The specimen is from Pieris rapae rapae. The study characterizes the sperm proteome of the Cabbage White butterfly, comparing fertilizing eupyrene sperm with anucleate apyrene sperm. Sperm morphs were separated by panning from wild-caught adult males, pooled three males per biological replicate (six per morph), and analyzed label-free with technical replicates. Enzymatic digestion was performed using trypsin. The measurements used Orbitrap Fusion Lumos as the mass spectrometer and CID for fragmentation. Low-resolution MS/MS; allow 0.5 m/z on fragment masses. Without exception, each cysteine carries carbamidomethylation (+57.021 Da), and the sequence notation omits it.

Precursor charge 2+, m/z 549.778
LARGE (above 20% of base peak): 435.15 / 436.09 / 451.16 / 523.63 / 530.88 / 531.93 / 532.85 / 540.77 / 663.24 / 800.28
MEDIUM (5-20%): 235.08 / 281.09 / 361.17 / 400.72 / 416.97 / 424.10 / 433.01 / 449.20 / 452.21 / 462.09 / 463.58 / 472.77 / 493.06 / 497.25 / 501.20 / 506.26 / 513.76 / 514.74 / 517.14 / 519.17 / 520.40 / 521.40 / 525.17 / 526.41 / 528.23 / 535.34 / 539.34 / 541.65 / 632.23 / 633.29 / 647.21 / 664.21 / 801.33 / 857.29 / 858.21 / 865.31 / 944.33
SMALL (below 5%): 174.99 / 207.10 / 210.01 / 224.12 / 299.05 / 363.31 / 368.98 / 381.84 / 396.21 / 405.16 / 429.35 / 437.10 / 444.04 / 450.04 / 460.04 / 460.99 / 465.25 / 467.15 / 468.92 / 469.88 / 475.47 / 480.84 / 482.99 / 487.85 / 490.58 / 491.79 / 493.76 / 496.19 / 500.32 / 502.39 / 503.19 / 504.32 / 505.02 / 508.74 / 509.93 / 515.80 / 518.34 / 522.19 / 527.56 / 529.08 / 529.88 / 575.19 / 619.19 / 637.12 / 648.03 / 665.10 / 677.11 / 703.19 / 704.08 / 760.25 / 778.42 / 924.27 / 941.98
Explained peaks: y1 +R = 174.99 | y4 +TGE = 462.09 | y5 +L = 575.19 | y6 +G = 632.23 | y7 +A = 703.19 | y8 +P = 800.28 | y9 +G = 857.29 | y10 +S = 944.33 | y11++ +P = 521.40 | b4 = 299.05 | b6 +PA = 467.15 | b8 +GL = 637.12 | b11 +TGE = 924.27 | y10-H2O++ = 463.58 | b4-H2O = 281.09 | b8-H2O = 619.19 | precursor-H2O++ = 540.77 | y6 13C = 633.29 | y8 13C = 801.33 | y9 13C = 858.21
Sequence: GPSGPAGLTGER (almost certain, 99%)
Modifications: none | Monoisotopic mass: 1097.5465 Da | Explained intensity: 26% | Backbone bonds with an ion: 9 of 11 | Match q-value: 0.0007 | Order not fixed by the main ion series: T9-E11